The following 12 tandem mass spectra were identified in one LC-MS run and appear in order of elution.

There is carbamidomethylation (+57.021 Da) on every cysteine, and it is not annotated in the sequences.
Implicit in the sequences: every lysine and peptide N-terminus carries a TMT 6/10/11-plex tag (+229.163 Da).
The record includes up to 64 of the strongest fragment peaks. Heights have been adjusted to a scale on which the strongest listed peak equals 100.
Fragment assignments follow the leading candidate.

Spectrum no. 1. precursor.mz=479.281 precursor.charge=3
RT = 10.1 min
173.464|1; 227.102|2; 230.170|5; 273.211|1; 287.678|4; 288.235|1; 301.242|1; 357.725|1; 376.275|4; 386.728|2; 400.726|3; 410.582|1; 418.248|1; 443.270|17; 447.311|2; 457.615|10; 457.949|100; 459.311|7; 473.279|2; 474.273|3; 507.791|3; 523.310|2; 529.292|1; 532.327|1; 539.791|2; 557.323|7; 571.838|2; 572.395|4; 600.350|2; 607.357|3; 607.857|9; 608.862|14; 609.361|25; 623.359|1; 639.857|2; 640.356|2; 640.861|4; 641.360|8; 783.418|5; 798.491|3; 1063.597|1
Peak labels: 457.949: prec-CH4SO³⁺; 459.311: y2-CH4SO; 557.323: b3-NH3; 783.418: b5-NH3; 230.170: intact tag; 376.275: y1; 572.395: y3-CH4SO; 287.678: b3²⁺; 798.491: y5-CH4SO; 400.726: b5²⁺; 523.310: y2; 473.279: prec-H2O³⁺; 418.248: b2
Suggested sequence: STRPEIM[Oxidation]K
Confidence: 90%
Modifications: oxidation on M7
Matched intensity: 54%
Taxon: Chaetomium thermophilum

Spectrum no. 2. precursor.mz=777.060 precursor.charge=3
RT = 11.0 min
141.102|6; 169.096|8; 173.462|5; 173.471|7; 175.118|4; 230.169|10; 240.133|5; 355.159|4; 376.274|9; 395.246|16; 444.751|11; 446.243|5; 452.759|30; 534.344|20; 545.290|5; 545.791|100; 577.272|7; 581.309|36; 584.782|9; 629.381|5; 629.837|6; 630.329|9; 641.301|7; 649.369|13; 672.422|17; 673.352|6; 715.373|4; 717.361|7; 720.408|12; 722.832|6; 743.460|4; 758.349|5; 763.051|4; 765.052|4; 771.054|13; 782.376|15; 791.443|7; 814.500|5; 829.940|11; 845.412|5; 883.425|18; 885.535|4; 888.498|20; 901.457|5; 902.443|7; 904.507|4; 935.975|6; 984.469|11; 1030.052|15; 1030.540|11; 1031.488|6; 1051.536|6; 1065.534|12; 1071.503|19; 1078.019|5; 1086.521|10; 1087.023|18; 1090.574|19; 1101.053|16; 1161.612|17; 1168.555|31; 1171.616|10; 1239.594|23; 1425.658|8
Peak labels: 545.791: b6²⁺; 581.309: b7²⁺; 1168.555: y11; 452.759: b4²⁺; 1239.594: y12; 1071.503: y10; 1090.574: b6; 883.425: y8; 1161.612: b7; 395.246: b3²⁺; 782.376: y7; 771.054: prec-H2O³⁺; 984.469: y9; 230.169: intact tag; 584.782: y11²⁺; 169.096: AP internal; 1425.658: y14; 629.837: b8²⁺; 673.352: b9²⁺; 141.102: AP-CO internal; 1078.019: b17²⁺; 175.118: y1; 355.159: ADAP internal; 904.507: b4
Suggested sequence: KSDDADAPSTTGSTFQSR
Confidence: 99%
Modifications: only the fixed ones
Matched intensity: 55%
Taxon: Chaetomium thermophilum

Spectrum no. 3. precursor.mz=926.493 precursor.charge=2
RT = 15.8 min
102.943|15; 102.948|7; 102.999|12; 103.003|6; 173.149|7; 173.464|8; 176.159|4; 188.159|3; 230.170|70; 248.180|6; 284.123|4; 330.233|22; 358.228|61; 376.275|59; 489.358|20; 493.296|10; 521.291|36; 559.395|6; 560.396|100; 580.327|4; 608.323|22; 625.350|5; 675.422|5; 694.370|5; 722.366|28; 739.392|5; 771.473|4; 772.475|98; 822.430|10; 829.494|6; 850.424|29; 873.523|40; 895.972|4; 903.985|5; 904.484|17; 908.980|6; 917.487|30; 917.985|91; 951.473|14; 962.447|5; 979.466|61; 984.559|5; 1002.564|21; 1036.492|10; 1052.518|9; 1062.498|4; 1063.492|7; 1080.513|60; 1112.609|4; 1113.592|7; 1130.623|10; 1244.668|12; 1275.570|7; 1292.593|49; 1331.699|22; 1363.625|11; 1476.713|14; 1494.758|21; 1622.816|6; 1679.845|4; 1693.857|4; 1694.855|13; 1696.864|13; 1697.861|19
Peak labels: 560.396: y3; 772.475: y5; 917.985: prec-NH3²⁺; 230.170: intact tag; 979.466: b6; 358.228: b1; 1080.513: b7; 376.275: y1; 1292.593: b9; 873.523: y6; 521.291: b2; 917.487: prec-H2O²⁺; 850.424: b5; 722.366: b4; 608.323: b3; 1331.699: y10; 330.233: a1; 1494.758: y11; 1002.564: y7; 489.358: y2; 1476.713: b11; 951.473: a6; 1244.668: y9; 1363.625: b10; 493.296: a2; 1130.623: y8; 822.430: a5; 1052.518: a7; 1275.570: b9-NH3; 1113.592: y8-NH3; 1063.492: b7-NH3; 694.370: a4; 984.559: y7-H2O; 675.422: y4; 962.447: b6-NH3; 1062.498: b7-H2O; 580.327: a3; 284.123: PDA internal; 1112.609: y8-H2O
Suggested sequence: QYSNQETPDALK
Confidence: 99%
Modifications: only the fixed ones
Matched intensity: 85%
Taxon: Chaetomium thermophilum

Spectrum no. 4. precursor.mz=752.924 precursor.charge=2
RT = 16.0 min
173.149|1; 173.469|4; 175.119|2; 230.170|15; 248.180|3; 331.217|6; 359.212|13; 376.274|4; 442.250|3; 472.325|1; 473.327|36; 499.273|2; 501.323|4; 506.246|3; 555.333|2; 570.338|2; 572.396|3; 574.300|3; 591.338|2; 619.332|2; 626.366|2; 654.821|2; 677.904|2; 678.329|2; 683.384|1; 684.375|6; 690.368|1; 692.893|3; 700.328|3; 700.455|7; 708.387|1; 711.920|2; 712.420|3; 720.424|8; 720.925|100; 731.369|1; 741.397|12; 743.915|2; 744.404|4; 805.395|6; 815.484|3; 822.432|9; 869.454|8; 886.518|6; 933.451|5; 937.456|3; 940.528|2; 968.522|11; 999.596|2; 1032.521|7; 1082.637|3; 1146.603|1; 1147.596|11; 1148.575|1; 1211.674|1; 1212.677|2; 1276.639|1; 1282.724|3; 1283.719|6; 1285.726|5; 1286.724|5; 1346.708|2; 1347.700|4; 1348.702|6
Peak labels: 720.925: prec-CH4SO²⁺; 473.327: y2; 230.170: intact tag; 359.212: b1; 741.397: b5-CH4SO; 968.522: b7-CH4SO; 869.454: b6-CH4SO; 1032.521: b7; 700.455: y4; 331.217: a1; 886.518: y6; 805.395: b5; 933.451: b6; 744.404: prec-NH3²⁺; 376.274: y1; 572.396: y3; 815.484: y5; 1082.637: y8-CH4SO; 506.246: b2; 442.250: b2-CH4SO; 619.332: b3; 555.333: b3-CH4SO; 626.366: b4-CH4SO; 999.596: y7; 591.338: a3; 743.915: prec-H2O²⁺; 690.368: b4
Suggested sequence: EM[Oxidation]IADQVPK
Confidence: 99%
Modifications: oxidation on M2
Matched intensity: 69%
Taxon: Chaetomium thermophilum

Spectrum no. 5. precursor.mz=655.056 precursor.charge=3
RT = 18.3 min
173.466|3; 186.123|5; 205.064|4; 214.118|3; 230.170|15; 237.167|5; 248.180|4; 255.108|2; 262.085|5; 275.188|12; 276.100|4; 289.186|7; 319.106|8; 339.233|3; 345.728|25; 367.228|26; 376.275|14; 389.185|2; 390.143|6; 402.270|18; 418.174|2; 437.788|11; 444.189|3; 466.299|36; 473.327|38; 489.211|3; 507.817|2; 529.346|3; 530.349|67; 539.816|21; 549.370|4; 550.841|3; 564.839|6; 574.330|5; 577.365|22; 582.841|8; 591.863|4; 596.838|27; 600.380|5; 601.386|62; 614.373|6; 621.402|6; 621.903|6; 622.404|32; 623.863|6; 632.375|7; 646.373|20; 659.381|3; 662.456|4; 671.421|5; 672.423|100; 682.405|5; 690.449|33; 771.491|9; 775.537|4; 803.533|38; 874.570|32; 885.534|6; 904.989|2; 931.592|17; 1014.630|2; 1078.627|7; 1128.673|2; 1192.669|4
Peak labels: 672.423: y5; 530.349: y3; 601.386: y4; 803.533: b5; 473.327: y2; 466.299: b7²⁺; 690.449: b4; 874.570: b6; 596.838: b9²⁺; 367.228: b1; 345.728: b4²⁺; 577.365: b3; 539.816: b8²⁺; 646.373: b10²⁺; 402.270: b5²⁺; 931.592: b7; 230.170: intact tag; 376.275: y1; 437.788: b6²⁺; 771.491: y6; 319.106: GM[Oxidation]N internal; 1078.627: b8; 289.186: b3²⁺; 390.143: AGM[Oxidation]N internal; 885.534: y7; 262.085: M[Oxidation]N internal; 237.167: y2²⁺; 186.123: NV-CO internal; 662.456: a4; 775.537: a5; 549.370: a3; 205.064: GM[Oxidation] internal; 1192.669: b9; 276.100: AGM[Oxidation] internal; 339.233: a1; 214.118: NV internal; 1014.630: b8-CH4SO; 389.185: LAGM[Oxidation] internal; 1128.673: b9-CH4SO; 418.174: GM[Oxidation]NV internal
Suggested sequence: HPILLAGM[Oxidation]NVAAGPK
Confidence: 99%
Modifications: oxidation on M8
Matched intensity: 84%
Taxon: Chaetomium thermophilum

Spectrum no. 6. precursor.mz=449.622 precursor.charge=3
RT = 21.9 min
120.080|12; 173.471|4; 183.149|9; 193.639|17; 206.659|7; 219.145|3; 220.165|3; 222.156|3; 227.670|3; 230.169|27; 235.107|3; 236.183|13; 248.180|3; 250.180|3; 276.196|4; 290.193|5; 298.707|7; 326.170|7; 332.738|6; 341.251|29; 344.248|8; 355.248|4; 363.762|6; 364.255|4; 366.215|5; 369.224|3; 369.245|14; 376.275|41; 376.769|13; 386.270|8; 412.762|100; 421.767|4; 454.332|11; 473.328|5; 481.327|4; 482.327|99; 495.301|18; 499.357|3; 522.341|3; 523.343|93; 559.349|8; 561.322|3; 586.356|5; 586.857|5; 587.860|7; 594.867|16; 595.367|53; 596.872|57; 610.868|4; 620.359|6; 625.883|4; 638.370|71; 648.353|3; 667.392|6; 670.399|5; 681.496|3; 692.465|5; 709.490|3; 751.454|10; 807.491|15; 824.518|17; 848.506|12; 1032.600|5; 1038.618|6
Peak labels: 412.762: b5²⁺; 482.327: b2-NH3; 523.343: y2; 638.370: y3; 376.275: y1; 230.169: intact tag; 824.518: b5; 193.639: b1²⁺; 807.491: b5-NH3; 120.080: Imm-F; 848.506: y5; 751.454: y4; 386.270: b1; 298.707: b3²⁺; 326.170: PID internal; 620.359: y3-H2O; 692.465: b4-NH3; 290.193: b3-NH3²⁺; 355.248: b4²⁺; 681.496: a4; 250.180: b2²⁺; 709.490: b4; 499.357: b2
Suggested sequence: RLPIDFK
Confidence: 99%
Modifications: only the fixed ones
Matched intensity: 60%
Taxon: Chaetomium thermophilum

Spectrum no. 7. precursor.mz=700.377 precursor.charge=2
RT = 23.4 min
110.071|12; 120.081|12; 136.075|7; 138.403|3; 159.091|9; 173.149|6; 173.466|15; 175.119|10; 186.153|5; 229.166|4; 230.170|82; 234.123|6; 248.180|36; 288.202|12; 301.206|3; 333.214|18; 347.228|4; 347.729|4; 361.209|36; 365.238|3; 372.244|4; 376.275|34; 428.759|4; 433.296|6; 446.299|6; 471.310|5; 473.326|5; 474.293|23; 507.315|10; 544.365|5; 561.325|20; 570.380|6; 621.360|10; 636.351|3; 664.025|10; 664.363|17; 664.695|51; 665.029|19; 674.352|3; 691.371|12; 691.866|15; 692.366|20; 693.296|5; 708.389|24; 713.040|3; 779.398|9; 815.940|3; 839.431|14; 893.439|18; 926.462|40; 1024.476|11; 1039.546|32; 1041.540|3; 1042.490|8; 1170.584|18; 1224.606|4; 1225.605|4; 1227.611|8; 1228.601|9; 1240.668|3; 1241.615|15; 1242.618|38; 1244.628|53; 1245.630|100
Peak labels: 230.170: intact tag; 926.462: y6; 361.209: b1; 376.275: y1; 1039.546: y7; 708.389: y4; 474.293: b2; 561.325: b3; 692.366: b4; 893.439: b6; 333.214: a1; 691.866: prec-NH3²⁺; 839.431: y5; 691.371: prec-H2O²⁺; 1024.476: b7; 507.315: y2; 621.360: y3; 779.398: b5; 446.299: a2; 674.352: b4-H2O
Suggested sequence: MLSMSNMK
Confidence: 99%
Modifications: only the fixed ones
Matched intensity: 44%
Taxon: Chaetomium thermophilum

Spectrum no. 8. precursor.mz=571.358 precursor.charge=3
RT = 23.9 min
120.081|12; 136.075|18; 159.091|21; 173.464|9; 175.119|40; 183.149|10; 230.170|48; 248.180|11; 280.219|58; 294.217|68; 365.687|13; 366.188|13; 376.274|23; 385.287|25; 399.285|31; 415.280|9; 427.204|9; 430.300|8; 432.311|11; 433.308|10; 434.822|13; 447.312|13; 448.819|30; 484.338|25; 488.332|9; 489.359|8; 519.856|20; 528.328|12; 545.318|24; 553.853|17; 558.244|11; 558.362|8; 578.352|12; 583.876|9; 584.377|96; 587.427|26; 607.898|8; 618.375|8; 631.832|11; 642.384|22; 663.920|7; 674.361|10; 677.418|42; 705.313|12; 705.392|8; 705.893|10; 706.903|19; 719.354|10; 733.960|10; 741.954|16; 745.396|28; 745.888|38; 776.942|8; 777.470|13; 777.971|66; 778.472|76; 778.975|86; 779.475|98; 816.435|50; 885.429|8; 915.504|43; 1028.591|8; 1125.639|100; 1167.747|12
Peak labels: 1125.639: y10; 584.377: b7²⁺; 294.217: b1²⁺; 816.435: y7; 230.170: intact tag; 915.504: y8; 677.418: b8²⁺; 175.119: y1; 399.285: b3²⁺; 448.819: b4²⁺; 745.396: y6; 587.427: b1; 484.338: b5²⁺; 545.318: y4; 159.091: Imm-W; 519.856: b6²⁺; 1167.747: b7; 733.960: b9²⁺; 674.361: y5; 1028.591: y9
Suggested sequence: KPIVAAEWIAR
Confidence: 99%
Modifications: only the fixed ones
Matched intensity: 45%
Taxon: Chaetomium thermophilum

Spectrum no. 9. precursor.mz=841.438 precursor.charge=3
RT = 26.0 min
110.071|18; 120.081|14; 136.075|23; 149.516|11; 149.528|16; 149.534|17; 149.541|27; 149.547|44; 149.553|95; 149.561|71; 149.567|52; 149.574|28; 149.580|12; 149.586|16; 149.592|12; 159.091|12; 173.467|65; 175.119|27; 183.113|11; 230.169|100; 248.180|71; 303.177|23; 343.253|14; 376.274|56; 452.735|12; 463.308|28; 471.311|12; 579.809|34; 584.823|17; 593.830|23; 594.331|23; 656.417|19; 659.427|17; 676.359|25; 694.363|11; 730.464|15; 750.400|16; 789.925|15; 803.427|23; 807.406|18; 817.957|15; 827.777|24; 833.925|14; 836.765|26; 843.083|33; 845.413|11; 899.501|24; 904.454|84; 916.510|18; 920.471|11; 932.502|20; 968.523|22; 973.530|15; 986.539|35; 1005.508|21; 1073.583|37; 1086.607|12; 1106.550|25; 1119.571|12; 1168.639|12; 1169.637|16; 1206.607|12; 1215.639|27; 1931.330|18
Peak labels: 230.169: intact tag; 904.454: y6; 376.274: y1; 986.539: b8; 463.308: y2; 1106.550: y8; 899.501: b7; 968.523: b8-H2O; 1005.508: y7; 656.417: b4; 807.406: y5; 1169.637: b10-H2O isotope; 343.253: b1; 1168.639: b10-H2O; 452.735: y6²⁺
Suggested sequence: LVVDADGSVTMVTTPNDDSK
Confidence: 99%
Modifications: only the fixed ones
Matched intensity: 29%
Taxon: Chaetomium thermophilum

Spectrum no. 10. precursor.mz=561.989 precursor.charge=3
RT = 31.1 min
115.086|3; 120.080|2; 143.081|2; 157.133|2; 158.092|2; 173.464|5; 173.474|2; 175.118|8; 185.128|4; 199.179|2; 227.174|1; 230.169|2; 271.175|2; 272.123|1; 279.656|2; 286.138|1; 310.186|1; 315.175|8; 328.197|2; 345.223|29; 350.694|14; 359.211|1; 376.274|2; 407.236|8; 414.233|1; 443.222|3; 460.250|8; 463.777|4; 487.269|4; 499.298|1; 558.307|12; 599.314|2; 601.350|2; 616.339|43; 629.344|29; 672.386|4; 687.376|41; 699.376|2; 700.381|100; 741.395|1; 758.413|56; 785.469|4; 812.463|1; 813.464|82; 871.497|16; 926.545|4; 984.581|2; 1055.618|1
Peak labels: 700.381: b5; 813.464: b6; 758.413: y8; 616.339: y6; 687.376: y7; 345.223: y3; 629.344: b4; 871.497: y9; 558.307: b3; 175.118: y1; 460.250: y4; 672.386: a5; 487.269: b2; 785.469: a6; 926.545: b7; 185.128: AL internal; 443.222: y4-NH3; 115.086: AA-CO internal; 157.133: AL-CO internal; 271.175: y2-NH3; 984.581: y10; 601.350: a4; 143.081: AA internal; 158.092: y1-NH3; 199.179: LI-CO internal; 328.197: y3-NH3; 599.314: y6-NH3; 230.169: intact tag; 272.123: GVD internal; 1055.618: y11; 286.138: DGL internal; 227.174: LI internal; 359.211: b1
Suggested sequence: EQAAALIAAGVDGLR
Confidence: 99%
Modifications: only the fixed ones
Matched intensity: 90%
Taxon: Chaetomium thermophilum

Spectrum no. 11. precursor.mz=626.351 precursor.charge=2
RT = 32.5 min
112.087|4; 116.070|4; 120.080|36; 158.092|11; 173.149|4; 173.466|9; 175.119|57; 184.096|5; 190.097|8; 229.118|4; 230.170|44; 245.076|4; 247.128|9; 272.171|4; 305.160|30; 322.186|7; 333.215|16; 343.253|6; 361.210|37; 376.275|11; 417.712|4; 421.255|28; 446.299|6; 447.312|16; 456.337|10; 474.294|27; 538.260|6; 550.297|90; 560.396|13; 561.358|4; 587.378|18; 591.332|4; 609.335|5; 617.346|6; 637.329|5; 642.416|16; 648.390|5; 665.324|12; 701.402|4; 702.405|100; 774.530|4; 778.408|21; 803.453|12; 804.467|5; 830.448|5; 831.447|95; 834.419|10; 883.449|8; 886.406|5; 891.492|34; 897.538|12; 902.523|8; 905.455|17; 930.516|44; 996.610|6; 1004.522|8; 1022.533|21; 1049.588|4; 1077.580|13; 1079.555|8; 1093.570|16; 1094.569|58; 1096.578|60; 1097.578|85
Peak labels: 702.405: b4; 831.447: b5; 550.297: y4; 175.119: y1; 230.170: intact tag; 930.516: b6; 361.210: b1; 120.080: Imm-F; 891.492: y7; 305.160: y2-NH3; 421.255: y3; 474.294: b2; 778.408: y6; 587.378: b3; 333.215: a1; 1077.580: b7; 803.453: a5; 665.324: y5; 158.092: y1-NH3; 902.523: a6; 322.186: y2; 617.346: prec-H2O²⁺; 446.299: a2; 112.087: Imm-R-NH3; 1049.588: a7; 229.118: LD internal; 245.076: DE internal
Suggested sequence: MILDEVFR
Confidence: 99%
Modifications: only the fixed ones
Matched intensity: 61%
Taxon: Chaetomium thermophilum

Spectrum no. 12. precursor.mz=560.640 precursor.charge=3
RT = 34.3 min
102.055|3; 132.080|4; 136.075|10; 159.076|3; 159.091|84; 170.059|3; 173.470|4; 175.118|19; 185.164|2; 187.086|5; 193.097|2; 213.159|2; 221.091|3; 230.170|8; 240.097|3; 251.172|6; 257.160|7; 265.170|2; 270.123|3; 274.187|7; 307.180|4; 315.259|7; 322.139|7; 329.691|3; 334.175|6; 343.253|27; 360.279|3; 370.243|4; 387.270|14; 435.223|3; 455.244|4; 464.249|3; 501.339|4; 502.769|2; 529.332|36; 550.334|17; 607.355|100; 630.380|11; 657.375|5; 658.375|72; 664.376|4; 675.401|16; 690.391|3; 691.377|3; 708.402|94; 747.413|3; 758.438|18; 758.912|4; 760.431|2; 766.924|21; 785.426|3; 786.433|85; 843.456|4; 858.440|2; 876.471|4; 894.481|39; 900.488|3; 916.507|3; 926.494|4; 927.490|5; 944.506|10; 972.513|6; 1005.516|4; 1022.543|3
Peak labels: 607.355: y5; 708.402: y6; 786.433: b4; 159.091: Imm-W; 658.375: b3; 894.481: y7; 529.332: b2; 343.253: b1; 175.118: y1; 758.438: a4; 550.334: y4; 387.270: y3; 630.380: a3; 136.075: Imm-Y; 230.170: intact tag; 274.187: y2; 315.259: a1; 257.160: y2-NH3; 322.139: TGY internal; 972.513: b5; 334.175: GYL internal; 501.339: a2; 876.471: y7-H2O; 370.243: y3-NH3; 1005.516: y8-NH3; 221.091: GY internal; 159.076: TG internal; 102.055: Imm-E; 1022.543: y8; 435.223: TGYL internal; 690.391: y6-H2O; 691.377: y6-NH3; 502.769: y8-H2O²⁺; 213.159: LV internal; 185.164: LV-CO internal; 193.097: GY-CO internal
Suggested sequence: LWEQWTGYLVR
Confidence: 99%
Modifications: only the fixed ones
Matched intensity: 84%
Taxon: Chaetomium thermophilum

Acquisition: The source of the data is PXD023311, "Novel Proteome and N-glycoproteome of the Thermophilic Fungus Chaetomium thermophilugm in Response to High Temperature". Organism of origin: Thermochaetoides thermophila. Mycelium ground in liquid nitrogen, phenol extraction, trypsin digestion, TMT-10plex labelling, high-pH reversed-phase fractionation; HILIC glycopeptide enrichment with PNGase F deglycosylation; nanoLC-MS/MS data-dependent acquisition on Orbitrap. The sample: strain: CGMCC 3.17990; material: mycelium; medium: CCM medium; time: 3 days growth; temperature: 30, 50 and 55 °C mixed in one TMT set; fraction: 10. The proteins underwent trypsin digestion. How were the spectra acquired? On Q Exactive Plus, using HCD.